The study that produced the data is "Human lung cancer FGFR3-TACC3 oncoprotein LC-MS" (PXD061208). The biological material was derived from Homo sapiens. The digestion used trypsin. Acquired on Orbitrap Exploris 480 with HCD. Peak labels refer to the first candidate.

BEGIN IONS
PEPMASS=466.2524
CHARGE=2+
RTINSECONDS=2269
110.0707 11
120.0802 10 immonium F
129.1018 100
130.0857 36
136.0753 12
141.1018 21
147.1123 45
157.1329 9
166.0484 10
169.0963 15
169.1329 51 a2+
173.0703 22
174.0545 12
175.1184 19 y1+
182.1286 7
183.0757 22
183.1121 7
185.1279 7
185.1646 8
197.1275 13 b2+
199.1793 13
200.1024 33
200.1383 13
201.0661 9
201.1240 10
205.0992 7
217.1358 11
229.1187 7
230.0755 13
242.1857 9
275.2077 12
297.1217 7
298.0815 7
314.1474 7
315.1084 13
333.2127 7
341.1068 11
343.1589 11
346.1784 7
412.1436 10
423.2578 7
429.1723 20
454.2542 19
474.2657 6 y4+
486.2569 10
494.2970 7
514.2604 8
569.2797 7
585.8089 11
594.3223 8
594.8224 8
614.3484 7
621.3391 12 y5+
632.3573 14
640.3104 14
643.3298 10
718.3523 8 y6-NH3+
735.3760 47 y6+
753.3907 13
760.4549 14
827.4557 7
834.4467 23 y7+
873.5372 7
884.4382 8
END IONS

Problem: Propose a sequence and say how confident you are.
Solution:
#1 PVNFEVAR [99%]

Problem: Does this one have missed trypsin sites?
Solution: No missed cleavages.

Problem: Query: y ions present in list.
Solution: y1, y4, y5, y6 and y7.